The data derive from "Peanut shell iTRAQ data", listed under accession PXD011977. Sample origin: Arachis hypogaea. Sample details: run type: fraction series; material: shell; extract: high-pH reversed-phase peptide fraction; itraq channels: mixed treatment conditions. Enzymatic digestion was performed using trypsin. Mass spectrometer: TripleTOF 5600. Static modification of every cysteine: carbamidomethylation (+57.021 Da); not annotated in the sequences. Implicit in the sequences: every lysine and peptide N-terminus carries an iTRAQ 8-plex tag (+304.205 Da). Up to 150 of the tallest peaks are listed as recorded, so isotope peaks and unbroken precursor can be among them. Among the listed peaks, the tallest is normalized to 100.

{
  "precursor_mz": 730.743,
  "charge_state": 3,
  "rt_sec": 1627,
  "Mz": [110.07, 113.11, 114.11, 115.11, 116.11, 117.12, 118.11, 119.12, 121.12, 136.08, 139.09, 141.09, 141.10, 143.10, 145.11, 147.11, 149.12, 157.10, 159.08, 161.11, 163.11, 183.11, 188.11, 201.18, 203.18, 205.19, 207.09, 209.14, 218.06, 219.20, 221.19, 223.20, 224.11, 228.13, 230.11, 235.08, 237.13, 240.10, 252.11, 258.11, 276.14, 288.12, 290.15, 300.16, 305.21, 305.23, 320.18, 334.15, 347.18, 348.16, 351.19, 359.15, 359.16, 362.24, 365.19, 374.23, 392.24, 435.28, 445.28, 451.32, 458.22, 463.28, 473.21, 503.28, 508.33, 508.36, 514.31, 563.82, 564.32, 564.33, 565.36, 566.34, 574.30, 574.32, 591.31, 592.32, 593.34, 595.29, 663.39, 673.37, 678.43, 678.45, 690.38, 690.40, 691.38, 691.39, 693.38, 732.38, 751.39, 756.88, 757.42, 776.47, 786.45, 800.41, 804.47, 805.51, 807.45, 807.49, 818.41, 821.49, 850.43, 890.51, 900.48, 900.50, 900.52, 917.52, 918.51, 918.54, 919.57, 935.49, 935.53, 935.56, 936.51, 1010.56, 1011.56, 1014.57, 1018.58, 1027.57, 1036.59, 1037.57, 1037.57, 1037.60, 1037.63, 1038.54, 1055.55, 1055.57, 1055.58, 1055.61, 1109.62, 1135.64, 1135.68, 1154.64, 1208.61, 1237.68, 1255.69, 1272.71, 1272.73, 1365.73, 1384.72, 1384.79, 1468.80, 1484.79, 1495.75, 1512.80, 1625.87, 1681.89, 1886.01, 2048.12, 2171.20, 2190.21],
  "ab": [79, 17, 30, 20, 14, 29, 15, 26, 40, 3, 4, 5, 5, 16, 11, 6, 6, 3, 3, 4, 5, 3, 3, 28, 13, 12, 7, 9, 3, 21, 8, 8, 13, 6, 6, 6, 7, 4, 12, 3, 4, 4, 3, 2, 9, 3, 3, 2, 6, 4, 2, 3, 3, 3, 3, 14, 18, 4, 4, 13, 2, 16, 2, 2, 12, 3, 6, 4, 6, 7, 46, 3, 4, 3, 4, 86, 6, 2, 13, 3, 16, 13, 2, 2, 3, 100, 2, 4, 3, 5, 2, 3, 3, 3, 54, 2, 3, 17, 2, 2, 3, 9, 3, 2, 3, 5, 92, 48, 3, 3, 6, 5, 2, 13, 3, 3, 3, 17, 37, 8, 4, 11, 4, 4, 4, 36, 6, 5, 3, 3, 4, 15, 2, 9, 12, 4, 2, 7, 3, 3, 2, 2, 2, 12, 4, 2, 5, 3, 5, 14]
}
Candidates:
#1 SAEVINHVTQELGGK | almost certain, 99%
Mods: only the fixed ones | Calculated mass: 2189.2266 Da | Explained intensity: 62% | Organism: Arachis hypogaea | Observed mass: 2189.207 Da
Interpreted peaks: imm. H = 110.07 | tag reporter = 113.11 | tag reporter = 114.11 | tag reporter = 115.11 | tag reporter = 116.11 | tag reporter = 117.12 | tag reporter = 118.11 | tag reporter = 119.12 | tag reporter = 121.12 | internal HV-CO = 209.14 | internal NH-CO = 224.11 | internal IN = 228.13 | internal TQ = 230.11 | internal HV = 237.13 | internal NH = 252.11 | internal QE = 258.11 | b1+ = 392.24 | a2+ = 435.28 | b2-H2O+ = 445.28 | y1+ = 451.32 | b2+ = 463.28 | y2+ = 508.33 | a3+ = 564.33 | y3+ = 565.36 | b3-H2O+ = 574.32 | b3+ = 592.32 | b4-H2O+ = 673.37 | y4+ = 678.45 | b4+ = 691.39 | b5+ = 804.47 | y5+ = 807.49 | b6-H2O+ = 900.52 | y6-H2O+ = 917.52 | b6+ = 918.51 | y6+ = 935.56 | y7-H2O+ = 1018.58 | y7+ = 1036.59 | b7-H2O+ = 1037.57 | y7+ 13C = 1037.60 | b7-NH3+ = 1038.54 | b7+ = 1055.58 | y8+ = 1135.68 | b8+ = 1154.64 | b9-H2O+ = 1237.68 | b9+ = 1255.69 | y9+ = 1272.71 | b10-H2O+ = 1365.73 | a11+ = 1484.79 | b11-NH3+ = 1495.75 | b11+ = 1512.80 | b12+ = 1625.87